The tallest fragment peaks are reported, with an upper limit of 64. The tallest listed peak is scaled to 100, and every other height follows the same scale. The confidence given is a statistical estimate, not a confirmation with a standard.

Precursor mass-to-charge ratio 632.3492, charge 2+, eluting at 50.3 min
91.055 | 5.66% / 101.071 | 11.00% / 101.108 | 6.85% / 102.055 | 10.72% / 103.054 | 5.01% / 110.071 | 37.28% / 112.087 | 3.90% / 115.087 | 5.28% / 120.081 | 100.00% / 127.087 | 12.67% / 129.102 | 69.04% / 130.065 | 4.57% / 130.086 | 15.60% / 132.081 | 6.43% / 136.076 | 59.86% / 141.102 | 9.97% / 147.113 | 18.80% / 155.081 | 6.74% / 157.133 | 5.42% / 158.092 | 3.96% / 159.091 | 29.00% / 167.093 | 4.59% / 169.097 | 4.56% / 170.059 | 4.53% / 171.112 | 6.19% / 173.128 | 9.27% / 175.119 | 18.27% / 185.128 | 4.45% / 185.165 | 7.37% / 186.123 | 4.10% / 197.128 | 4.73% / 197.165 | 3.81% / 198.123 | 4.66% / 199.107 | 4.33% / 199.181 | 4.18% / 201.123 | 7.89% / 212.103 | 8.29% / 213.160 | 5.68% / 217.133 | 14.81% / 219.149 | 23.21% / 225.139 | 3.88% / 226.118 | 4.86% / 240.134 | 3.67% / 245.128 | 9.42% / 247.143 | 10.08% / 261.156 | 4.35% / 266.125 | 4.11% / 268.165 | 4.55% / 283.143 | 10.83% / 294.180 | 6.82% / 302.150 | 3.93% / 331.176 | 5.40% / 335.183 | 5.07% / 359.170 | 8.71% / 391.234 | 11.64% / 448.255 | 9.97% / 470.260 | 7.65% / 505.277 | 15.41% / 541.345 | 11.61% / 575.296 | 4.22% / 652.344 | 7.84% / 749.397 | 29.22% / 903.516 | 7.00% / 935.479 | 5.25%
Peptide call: KSLWPFGGPFK
Confidence: 99%
Mods: none
Formula: C64H90N14O13
Calculated mass: 1262.6812 Da
Precursor mass error: +2.1 ppm
Bonds covered: 8 of 10
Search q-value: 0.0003
Order not fixed by the main ion series: K1-L3
Peak annotations: 147.113 y1, 294.180 y2, 391.234 y3, 448.255 y4, 505.277 y5, 652.344 y6, 749.397 y7, 935.479 y8, 129.102 y1-H2O, 130.086 y1-NH3, 198.123 b2-H2O, 199.107 b2-NH3, 101.108 a1, 212.103 internal GGP, 302.150 internal PFG, 359.170 internal PFGG, 120.081 F immonium, 159.091 W immonium

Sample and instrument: Cleavage enzyme: trypsin. Ions fragmented via HCD.